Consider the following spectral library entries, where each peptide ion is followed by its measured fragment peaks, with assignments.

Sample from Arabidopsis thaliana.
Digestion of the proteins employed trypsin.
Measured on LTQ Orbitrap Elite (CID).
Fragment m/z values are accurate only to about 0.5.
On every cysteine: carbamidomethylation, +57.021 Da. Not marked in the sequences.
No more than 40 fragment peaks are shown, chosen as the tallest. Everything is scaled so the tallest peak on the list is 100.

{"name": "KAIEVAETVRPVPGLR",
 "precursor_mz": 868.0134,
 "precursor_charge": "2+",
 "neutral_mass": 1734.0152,
 "x": [382.2, 385.5, 425.3, 442.2, 498.4, 638.5, 639.8, 647.5, 648.3, 741.7, 768.7, 794.6, 804.5, 833.7, 837.4, 838.6, 839.6, 845.4, 846.2, 850.0, 850.6, 858.6, 859.2, 859.9, 960.9, 977.8, 978.7, 994.9, 1063.9, 1097.8, 1134.8, 1177.8, 1248.5, 1265.8, 1276.9, 1293.9, 1295.1, 1407.1, 1533.1, 1560.9],
 "i": [13, 13, 13, 23, 15, 100, 31, 45, 12, 15, 14, 12, 35, 13, 30, 42, 12, 13, 56, 16, 28, 19, 30, 34, 15, 28, 16, 20, 12, 46, 13, 45, 12, 20, 24, 31, 15, 12, 15, 31],
 "assignment": ["", "", "b_4-NH3 or y_4-NH3", "y_4 or b_4", "", "y_6", "", "y_12++ or b_12++", "", "b_7", "y_14++", "y_7", "y_15++", "", "", "", "", "", "", "", "", "", "p-H2O++", "p-NH3++", "", "", "", "y_9", "", "b_10", "", "y_11-NH3 or b_11-NH3", "", "a_12", "y_12-NH3 or b_12-NH3", "y_12", "", "", "", "b_15"]}
Estimated confidence: 99%